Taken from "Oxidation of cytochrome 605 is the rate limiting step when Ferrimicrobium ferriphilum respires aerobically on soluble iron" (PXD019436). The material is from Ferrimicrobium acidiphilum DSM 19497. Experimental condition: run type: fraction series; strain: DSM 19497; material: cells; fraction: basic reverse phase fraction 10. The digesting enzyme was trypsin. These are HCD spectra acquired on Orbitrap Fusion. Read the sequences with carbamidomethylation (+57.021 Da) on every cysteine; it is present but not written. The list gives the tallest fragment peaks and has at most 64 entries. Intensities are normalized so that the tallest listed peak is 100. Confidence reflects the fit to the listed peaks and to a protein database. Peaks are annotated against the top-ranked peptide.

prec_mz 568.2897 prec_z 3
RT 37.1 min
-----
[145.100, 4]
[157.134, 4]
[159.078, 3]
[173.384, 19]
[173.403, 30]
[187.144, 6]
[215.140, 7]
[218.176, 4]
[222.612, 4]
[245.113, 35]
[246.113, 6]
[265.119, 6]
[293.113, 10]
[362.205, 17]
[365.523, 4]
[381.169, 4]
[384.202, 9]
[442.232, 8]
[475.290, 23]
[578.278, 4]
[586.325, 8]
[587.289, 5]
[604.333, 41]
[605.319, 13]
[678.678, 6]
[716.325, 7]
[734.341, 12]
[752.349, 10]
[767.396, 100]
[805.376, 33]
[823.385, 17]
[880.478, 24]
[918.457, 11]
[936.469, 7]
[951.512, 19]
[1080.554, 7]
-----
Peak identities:
mz,ion
767.40,y6
604.33,y5
805.38,b8-H2O
880.48,y7
475.29,y4
951.51,y8
362.21,y3
823.39,b8
734.34,b7-H2O
918.46,b9-H2O
293.11,int YQ[+0.9840]
752.35,b7
384.20,y6++
442.23,b5-H2O
586.33,y5-H2O
215.14,int TL
936.47,b9
1080.55,y9
265.12,int TY
246.11,b3
187.14,int TL-CO
159.08,int GT
Likeliest peptide: SGTLTYQ[+0.9840]ALYELSQK [98%]
Elemental formula: C76H119N17O27
Calculated mass: 1701.8461 Da
Explained intensity: 73%
Bonds covered: 8 of 14
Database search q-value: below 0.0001
Protein: Succinate--CoA ligase [ADP-forming] subunit alpha (sucD, A0A0D8FSZ0)
Residues: 157-171
Observed mass: 1701.847 Da